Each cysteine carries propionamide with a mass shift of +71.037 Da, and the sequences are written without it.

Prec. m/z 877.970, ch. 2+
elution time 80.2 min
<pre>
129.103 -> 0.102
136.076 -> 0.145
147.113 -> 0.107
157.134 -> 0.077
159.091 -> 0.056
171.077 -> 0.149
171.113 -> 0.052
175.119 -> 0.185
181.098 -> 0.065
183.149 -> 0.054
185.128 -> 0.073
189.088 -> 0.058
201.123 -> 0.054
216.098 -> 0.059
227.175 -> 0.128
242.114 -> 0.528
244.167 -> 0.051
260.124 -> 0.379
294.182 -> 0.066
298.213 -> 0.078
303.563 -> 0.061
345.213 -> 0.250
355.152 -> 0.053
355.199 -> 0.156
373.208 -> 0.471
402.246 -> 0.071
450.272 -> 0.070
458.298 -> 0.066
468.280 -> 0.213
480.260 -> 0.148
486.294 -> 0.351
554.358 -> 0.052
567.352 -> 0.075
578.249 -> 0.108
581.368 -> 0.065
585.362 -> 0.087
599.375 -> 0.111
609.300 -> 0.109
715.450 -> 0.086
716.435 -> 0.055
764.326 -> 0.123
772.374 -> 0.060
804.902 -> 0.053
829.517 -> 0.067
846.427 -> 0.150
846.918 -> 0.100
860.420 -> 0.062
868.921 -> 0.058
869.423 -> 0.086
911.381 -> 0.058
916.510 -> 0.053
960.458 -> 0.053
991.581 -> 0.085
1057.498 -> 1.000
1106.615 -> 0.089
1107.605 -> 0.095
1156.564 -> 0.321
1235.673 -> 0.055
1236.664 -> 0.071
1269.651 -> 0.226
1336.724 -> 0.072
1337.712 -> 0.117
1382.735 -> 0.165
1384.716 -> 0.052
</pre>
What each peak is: y1-H2O 129.103, imm. Y 136.076, y1 147.113, internal AI-CO 157.134, imm. W 159.091, b2-H2O 171.077, internal AI 185.128, b2 189.088, internal II 227.175, b3-H2O 242.114, b3 260.124, y2 294.182, internal AII 298.213, a4 345.213, b4-H2O 355.199, b4 373.208, a5 458.298, b5-H2O 468.280, y3 480.260, b5 486.294, internal PTSYE 578.249, b6-H2O 581.368, b6 599.375, y4 609.300, internal PTSYEW 764.326, y5 772.374, y7 960.458, y8 1057.498, y9 1156.564, y10 1269.651, y11 1382.735
What it could be: {"STAIILVPTSYEWFK": "99%"}
Molecular formula: C85H127N17O23; Theoretical neutral mass: 1753.9291 Da; Bonds covered: 12 of 14; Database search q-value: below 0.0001; Source protein: All-trans-retinol 13,14-reductase (RETSAT, E1BDK9); Taxon: Bos taurus; Residues the ladder does not order: S1-T2, T9-S10

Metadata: This one is from Bos taurus. Conditions of this sample: strain: German Holstein; material: kidney cortex and medulla; medium: total mixed ration, 15% crude protein. The digest was prepared with trypsin. Measured on Q Exactive HF.